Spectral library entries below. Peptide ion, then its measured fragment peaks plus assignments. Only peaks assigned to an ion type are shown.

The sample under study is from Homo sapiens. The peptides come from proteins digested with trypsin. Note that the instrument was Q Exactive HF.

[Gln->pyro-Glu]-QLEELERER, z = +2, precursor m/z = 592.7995
<pre>
102.055=46 <immonium E>
112.088=12 <immonium R-NH3>
175.119=100 <y(1)>
197.129=45 <a(2)>
225.124=16 <b(2)>
304.161=19 <y(2)>
351.699=42 <y(5)²⁺>
354.166=15 <b(3)>
416.221=11 <y(6)²⁺>
443.241=16 <y(3)-NH3>
483.208=12 <b(4)>
572.277=47 <y(4)-NH3>
685.358=22 <y(5)-NH3>
814.397=22 <y(6)-NH3>
1010.469=18 <b(8)>
</pre>
Reliability: 99%

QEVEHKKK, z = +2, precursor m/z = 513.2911
<pre>
101.071=5 <a(1)>
110.071=32 <immonium H>
129.102=100 <y(1)-H2O>
130.086=26 <y(1)-NH3>
147.113=35 <y(1)>
230.113=6 <a(2)>
240.097=10 <b(2)-H2O>
249.098=5 <EH-H2O internal>
257.197=25 <y(2)-H2O>
266.160=30 <HK internal>
267.108=7 <EH internal>
275.207=18 <y(2)>
340.149=8 <b(3)-NH3>
357.174=6 <b(3)>
367.179=9 <b(6)-H2O²⁺>
385.292=5 <y(3)-H2O>
403.297=6 <y(3)>
431.231=23 <b(7)-H2O²⁺>
431.725=9 <b(7)-NH3²⁺>
468.207=9 <b(4)-H2O>
504.283=64 <p-H2O²⁺>
504.776=86 <p-NH3²⁺>
540.361=12 <y(4)>
605.274=5 <b(5)-H2O>
606.255=8 <b(5)-NH3>
733.354=7 <b(6)-H2O>
768.465=11 <y(6)>
</pre>
Reliability: 99%

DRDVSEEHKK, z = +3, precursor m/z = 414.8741
<pre>
102.055=31 <immonium E>
110.072=51 <immonium H>
129.103=100 <y(1)-H2O>
130.086=13 <y(1)-NH3>
147.112=7 <y(1)>
249.098=8 <EH-H2O internal>
266.161=10 <HK internal>
267.107=8 <EH internal>
275.207=6 <y(2)>
387.163=60 <b(3)>
412.267=21 <y(3)>
458.233=9 <a(4)>
486.229=29 <b(4)>
555.255=6 <b(5)-H2O>
573.266=12 <b(5)>
702.299=12 <b(6)>
831.340=11 <b(7)>
</pre>
Reliability: 99%